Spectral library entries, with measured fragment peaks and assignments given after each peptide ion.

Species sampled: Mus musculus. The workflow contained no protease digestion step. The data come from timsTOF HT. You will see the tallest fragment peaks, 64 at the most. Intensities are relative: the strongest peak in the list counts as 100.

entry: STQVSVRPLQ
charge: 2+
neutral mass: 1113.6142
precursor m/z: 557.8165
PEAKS
	226.068[3]
	274.152[3]
	299.134[22] = b3-H2O
	300.145[4]
	346.050[3]
	351.167[3]
	352.149[3]
	355.634[3]
	355.714[3]
	357.212[6] = y3
	379.196[3]
	381.588[4]
	416.223[4]
	419.233[4] = b8-H2O²⁺
	420.116[3]
	431.096[3]
	434.213[4]
	442.280[4] = internal-VSVR
	445.194[7]
	448.462[5]
	450.693[5]
	454.785[4]
	455.227[3]
	455.257[6] = y8-NH3²⁺
	455.778[5]
	456.168[3]
	459.262[5]
	460.211[3]
	475.255[4]
	490.652[3]
	492.768[3]
	500.037[4]
	513.317[7] = y4
	515.312[3]
	517.912[3]
	518.286[4]
	523.964[3]
	526.762[5]
	531.518[3]
	531.759[4]
	542.279[3]
	550.534[4]
	570.303[4]
	584.681[5]
	599.936[5]
	600.318[4]
	612.366[3]
	612.384[15] = y5
	622.867[4]
	640.584[4]
	670.417[3]
	671.006[3]
	681.906[3]
	699.415[100] = y6
	742.954[6]
	749.334[5]
	758.414[4] = b7
	798.484[49] = y7
	808.371[3]
	843.451[3]
	909.515[8] = y8-NH3
	926.542[23] = y8
	940.559[3] = a9
	968.553[4] = b9
Posterior probability: 0.99

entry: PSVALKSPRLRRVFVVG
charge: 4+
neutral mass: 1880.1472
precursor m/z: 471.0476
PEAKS
	421.021[3]
	427.776[2]
	428.021[2]
	445.792[3]
	452.540[3]
	466.306[2]
	466.792[7] = precursor-NH3⁴⁺
	499.335[5]
	504.322[2]
	509.664[8] = y13³⁺
	523.333[2]
	528.001[2]
	528.346[5]
	532.012[2]
	533.340[33] = y14³⁺
	533.356[2]
	533.993[2]
	537.337[2]
	555.020[5]
	560.693[8]
	564.683[3]
	566.355[2]
	566.364[26] = y15³⁺
	570.365[3]
	570.695[5]
	576.359[3]
	584.029[3]
	585.377[3]
	585.702[2]
	587.340[2]
	589.372[6]
	589.701[13]
	590.042[7]
	591.369[5] = y10-NH3²⁺
	595.373[100] = y16³⁺
	596.057[4]
	598.700[5]
	599.885[5] = y10²⁺
	604.703[3]
	606.398[3]
	622.387[2]
	634.883[8] = y11-NH3²⁺
	635.383[8] = y11-NH3²⁺+i
	643.396[15] = y11²⁺
	654.430[2]
	662.928[2]
	676.414[3] = y6
	686.934[3]
	698.931[11] = y12-NH3²⁺
	699.450[2]
	703.942[4]
	707.446[24] = y12²⁺
	739.478[3]
	748.494[2]
	755.470[6] = y13-NH3²⁺
	763.989[14] = y13²⁺
	764.491[15] = y13²⁺+i
	778.493[3]
	790.992[9] = y14-NH3²⁺
	791.478[3]
	791.492[11] = y14-NH3²⁺+i
	791.511[3]
	796.999[3]
	799.504[40] = y14²⁺
Posterior probability: 0.99

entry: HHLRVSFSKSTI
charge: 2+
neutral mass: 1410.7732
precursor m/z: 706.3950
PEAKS
	352.194[12]
	388.212[29] = b3
	404.191[17]
	404.557[13]
	448.287[16] = y4
	465.762[11]
	546.808[85] = b9²⁺
	547.300[13]
	547.326[17]
	553.195[10]
	563.328[10]
	564.301[10]
	572.804[15]
	574.828[12]
	576.330[14]
	581.327[13] = b10-H2O²⁺
	581.815[16] = b10-NH3²⁺
	581.822[12]
	586.313[11]
	588.325[18]
	590.327[54] = b10²⁺
	590.837[27]
	604.635[18]
	609.330[12]
	614.324[12]
	622.852[13]
	627.864[20]
	631.836[23]
	631.845[23] = b11-H2O²⁺
	632.346[45] = b11-NH3²⁺
	632.862[12]
	637.868[100] = y11²⁺
	637.885[22]
	640.848[61] = b11²⁺
	643.383[32] = b5
	644.720[12]
	649.847[32]
	652.675[17]
	653.793[11]
	659.338[11]
	679.383[20]
	684.383[14]
	688.394[12]
	688.880[20]
	688.888[14]
	689.386[32]
	697.395[42] = precursor-H2O²⁺
	697.868[12]
	697.897[42] = precursor-NH3²⁺
	698.389[26]
	698.876[12]
	699.374[14]
	769.416[15] = y7
	792.592[18]
	818.495[12]
	845.084[13]
	868.480[11] = y8
	869.490[13]
	877.488[16] = b7
	895.475[10]
	964.490[11]
	1093.616[12]
	1180.645[11]
	1181.614[16]
Posterior probability: 0.95